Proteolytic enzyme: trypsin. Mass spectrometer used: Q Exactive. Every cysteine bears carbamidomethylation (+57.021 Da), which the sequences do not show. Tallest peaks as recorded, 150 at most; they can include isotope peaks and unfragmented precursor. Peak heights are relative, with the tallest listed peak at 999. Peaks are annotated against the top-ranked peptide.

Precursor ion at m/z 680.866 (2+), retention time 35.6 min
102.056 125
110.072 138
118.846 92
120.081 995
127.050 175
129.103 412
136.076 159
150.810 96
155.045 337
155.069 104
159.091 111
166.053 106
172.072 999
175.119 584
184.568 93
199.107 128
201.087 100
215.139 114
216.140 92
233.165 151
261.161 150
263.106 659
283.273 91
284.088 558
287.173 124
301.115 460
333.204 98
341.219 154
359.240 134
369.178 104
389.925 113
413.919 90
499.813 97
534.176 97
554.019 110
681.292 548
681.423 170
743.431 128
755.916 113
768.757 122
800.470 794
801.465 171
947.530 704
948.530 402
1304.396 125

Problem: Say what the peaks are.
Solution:
102.056	immonium E
120.081	immonium F
155.045	b(2)-NH3
172.072	b(2)
175.119	y(1)
201.087	int. AE
233.165	int. LF-CO
261.161	int. LF
284.088	b(3)-NH3
301.115	b(3)
359.240	y(3)
800.470	y(8)
947.530	y(9)
948.530	y(9) isotope

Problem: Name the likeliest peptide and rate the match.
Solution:
* GNELFGAAEIIAR	99%

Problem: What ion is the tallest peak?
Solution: At m/z 172.072: b(2), corresponding to the first 2 residues (GN), charge 1+.

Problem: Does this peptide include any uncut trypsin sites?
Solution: None.

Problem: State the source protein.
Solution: Fibronectin type III-like domain-containing protein (LOC100812823, K7LBP9), residues 473 to 485.

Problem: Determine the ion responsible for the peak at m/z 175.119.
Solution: The peak at m/z 175.119 is y(1): the last residue (R), charge 1+.